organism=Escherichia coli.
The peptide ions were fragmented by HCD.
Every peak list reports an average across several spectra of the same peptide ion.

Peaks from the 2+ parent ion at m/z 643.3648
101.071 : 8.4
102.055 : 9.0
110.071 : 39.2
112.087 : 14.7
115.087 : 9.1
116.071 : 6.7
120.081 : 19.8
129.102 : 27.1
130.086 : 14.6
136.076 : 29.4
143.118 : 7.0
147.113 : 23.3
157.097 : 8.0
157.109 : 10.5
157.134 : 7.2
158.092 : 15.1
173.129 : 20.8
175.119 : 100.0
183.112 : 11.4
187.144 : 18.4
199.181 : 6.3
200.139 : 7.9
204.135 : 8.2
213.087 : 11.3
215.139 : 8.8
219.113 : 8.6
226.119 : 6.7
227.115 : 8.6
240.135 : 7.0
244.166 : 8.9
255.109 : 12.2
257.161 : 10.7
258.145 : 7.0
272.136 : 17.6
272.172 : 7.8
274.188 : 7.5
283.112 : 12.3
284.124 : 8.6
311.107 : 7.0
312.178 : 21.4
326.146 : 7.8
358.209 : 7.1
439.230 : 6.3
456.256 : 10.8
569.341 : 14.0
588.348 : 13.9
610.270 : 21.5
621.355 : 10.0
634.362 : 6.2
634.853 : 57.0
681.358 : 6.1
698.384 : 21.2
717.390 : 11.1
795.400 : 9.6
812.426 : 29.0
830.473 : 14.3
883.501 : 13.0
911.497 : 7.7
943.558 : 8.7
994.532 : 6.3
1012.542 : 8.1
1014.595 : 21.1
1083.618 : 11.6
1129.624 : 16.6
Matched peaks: 175.119 = y1 +R | 274.188 = y2 +V | 588.348 = y5 +NVT | 717.390 = y6 +E | 830.473 = y7 +L | 943.558 = y8 +L | 1014.595 = y9 +A | 1129.624 = y10 +D | 272.136 = b2 +RD | 456.256 = b4 +AL | 569.341 = b5 +L | 698.384 = b6 +E | 812.426 = b7 +N | 911.497 = b8 +V | 1012.542 = b9 +T | 157.109 = y1-H2O | 158.092 = y1-NH3 | 257.161 = y2-NH3 | 358.209 = y3-NH3 | 255.109 = b2-NH3 | 326.146 = b3-NH3 | 439.230 = b4-NH3 | 681.358 = b6-NH3 | 795.400 = b7-NH3 | 994.532 = b9-H2O | 883.501 = a8 | 634.362 = parent-H2O++ | 634.853 = parent-NH3++ | 102.055 = E immonium | 112.087 = R-NH3 immonium
Call: RDALLENVTVR
Match confidence: very high, 99%
Other contenders: none found
Modified residues: none
Calculated monoisotopic mass: 1284.7150 Da
Bonds covered: 10 of 10
Protein's organism: Escherichia coli
Residues whose order the peaks leave open: none